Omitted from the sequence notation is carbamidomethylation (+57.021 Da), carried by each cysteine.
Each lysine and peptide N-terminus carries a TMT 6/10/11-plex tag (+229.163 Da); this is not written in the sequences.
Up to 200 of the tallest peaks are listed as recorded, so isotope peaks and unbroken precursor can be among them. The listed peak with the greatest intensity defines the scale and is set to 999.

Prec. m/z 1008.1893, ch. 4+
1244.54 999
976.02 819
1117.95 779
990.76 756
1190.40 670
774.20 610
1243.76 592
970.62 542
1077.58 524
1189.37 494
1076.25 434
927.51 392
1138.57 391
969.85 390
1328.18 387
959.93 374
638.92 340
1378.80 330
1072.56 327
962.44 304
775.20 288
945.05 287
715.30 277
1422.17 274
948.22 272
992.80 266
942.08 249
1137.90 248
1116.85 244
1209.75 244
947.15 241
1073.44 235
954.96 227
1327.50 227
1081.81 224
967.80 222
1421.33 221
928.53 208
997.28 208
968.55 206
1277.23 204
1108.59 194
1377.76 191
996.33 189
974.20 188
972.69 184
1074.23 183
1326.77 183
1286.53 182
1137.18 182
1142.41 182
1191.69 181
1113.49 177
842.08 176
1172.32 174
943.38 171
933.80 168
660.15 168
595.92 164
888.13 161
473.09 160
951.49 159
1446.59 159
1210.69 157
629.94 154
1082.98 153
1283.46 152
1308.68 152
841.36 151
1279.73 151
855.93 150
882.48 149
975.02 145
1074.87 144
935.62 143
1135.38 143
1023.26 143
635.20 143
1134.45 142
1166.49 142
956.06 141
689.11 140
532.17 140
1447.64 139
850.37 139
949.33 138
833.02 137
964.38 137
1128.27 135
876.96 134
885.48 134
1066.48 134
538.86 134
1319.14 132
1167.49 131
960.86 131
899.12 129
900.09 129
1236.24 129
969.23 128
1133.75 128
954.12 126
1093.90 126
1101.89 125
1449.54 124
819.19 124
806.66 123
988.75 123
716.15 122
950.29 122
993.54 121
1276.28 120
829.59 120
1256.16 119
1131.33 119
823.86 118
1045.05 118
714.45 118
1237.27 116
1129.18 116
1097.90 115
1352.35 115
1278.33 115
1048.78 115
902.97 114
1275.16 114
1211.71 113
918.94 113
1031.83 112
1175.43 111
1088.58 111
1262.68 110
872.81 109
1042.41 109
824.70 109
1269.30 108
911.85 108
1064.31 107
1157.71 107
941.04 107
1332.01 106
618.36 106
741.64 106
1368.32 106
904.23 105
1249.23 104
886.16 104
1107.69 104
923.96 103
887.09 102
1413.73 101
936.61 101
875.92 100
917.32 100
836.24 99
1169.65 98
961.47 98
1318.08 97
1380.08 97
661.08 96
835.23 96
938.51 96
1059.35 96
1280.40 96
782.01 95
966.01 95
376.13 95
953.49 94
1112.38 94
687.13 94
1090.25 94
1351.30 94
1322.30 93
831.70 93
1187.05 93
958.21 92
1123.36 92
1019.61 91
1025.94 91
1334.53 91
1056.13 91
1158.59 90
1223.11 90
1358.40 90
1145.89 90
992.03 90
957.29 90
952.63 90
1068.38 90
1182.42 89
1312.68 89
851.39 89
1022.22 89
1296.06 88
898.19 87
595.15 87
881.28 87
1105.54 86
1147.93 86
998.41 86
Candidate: SQEDEEEISTS(ph)PGVSEFVSDAFDTCSLNQEDLR
ID confidence: 55%
Other candidates: SQEDEEEISTSPGVSEFVSDAFDT(ph)CSLNQEDLR, 15%; SQEDEEEISTSPGVSEFVS(ph)DAFDTCSLNQEDLR, 5%; SQEDEEEISTSPGVSEFVSDAFDTCS(ph)LNQEDLR, 5%
The doubt is over which residue is modified.
Observed mass: 4028.728 Da
What each peak is under the best match: y4 532.17, y5 660.15, y6 774.20, y9 1134.45, y20^2 1166.49, y22^2 1243.76, b4 689.11, b7 1076.25, b8 1189.37, y6 13C 775.20

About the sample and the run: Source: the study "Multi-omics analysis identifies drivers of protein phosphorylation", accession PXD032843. Organism of origin: Mus musculus. The study asks which genetic factors drive protein phosphorylation across genetically diverse mice. Heart, kidney and liver from one male and one female mouse of each of 58 Collaborative Cross strains were profiled for proteins, phosphopeptides and transcripts. Phosphorylation QTL were mapped and mediation analysis identified kinases and other regulators. Each run is a TMT multiplex of many mice. Urea lysis, reduction/alkylation, Lys-C/trypsin digestion, TMT16plex (heart, kidney) or TMT11plex (liver) labelling with pooled reference channel, Fe-NTA phosphopeptide enrichment; nanoLC on Orbitrap Eclipse/Lumos, SPS-MS3, FAIMS. Sample conditions: strain: Collaborative Cross strains (mixed in multiplex); material: liver; treatment: fasted 6 hours; extract: Fe-NTA phosphopeptide enrichment; multiplexed samples: male and female mice of 58 Collaborative Cross strains plus pooled reference. Digestion enzyme: trypsin. Fragmentation by CID. The fragment scans are low resolution (about ±0.5 m/z).